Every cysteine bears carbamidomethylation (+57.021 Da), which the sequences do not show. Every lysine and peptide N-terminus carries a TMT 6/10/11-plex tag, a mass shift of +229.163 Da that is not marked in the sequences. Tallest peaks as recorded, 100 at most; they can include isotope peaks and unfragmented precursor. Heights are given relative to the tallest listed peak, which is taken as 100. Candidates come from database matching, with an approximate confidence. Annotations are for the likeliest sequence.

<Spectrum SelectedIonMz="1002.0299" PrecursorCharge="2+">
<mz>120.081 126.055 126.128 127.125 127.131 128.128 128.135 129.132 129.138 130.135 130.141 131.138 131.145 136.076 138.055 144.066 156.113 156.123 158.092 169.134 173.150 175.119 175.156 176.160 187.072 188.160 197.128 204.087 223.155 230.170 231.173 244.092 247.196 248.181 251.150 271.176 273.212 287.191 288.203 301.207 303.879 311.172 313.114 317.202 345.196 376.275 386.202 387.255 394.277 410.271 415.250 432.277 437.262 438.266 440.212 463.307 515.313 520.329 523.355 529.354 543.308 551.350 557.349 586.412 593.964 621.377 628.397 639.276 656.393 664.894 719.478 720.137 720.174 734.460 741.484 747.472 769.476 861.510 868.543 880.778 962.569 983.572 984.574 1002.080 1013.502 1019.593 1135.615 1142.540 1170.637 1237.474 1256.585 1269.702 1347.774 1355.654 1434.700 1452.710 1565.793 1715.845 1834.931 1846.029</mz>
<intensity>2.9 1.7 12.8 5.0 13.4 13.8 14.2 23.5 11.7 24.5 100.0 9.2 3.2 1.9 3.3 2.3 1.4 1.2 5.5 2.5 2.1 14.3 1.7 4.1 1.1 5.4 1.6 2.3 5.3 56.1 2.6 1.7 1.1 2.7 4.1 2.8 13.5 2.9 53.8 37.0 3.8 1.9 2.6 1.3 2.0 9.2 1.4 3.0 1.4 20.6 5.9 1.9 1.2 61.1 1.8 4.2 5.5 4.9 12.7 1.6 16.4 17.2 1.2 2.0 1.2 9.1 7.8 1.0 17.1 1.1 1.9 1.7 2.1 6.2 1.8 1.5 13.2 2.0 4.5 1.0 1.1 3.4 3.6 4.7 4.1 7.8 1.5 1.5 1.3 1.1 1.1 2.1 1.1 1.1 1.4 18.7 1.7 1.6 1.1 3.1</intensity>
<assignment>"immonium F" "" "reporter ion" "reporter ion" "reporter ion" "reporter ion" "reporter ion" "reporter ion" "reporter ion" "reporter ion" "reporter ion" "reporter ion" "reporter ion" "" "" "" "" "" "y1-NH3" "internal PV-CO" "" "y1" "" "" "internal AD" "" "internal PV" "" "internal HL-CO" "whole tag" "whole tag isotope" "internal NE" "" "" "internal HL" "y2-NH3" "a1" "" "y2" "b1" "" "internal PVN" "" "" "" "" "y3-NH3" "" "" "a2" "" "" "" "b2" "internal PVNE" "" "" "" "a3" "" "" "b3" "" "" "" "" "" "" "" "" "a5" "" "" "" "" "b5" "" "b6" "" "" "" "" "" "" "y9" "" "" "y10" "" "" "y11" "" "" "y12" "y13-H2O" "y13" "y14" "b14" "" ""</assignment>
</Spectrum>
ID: AHLPVNESFGFTADLR
Match probability: 99%
Chemical formula: C88[13C]4H140N23[15N]O26
Calculated monoisotopic mass: 2002.0475 Da
Precursor error: -1.1 ppm
Explained intensity: 74%
Bond coverage: 9 of 15
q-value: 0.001
Residues whose order the peaks leave open: S8-D14

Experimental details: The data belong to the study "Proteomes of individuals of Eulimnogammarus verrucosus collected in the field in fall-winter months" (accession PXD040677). Sample details: organism: Eulimnogammarus verrucosus; material: whole body; setting: lake littoral, field collected. Protease: trypsin. The measurements were made on Q Exactive HF. Multiply charged fragments may be listed at their singly charged m/z, since the data were charge-deconvoluted.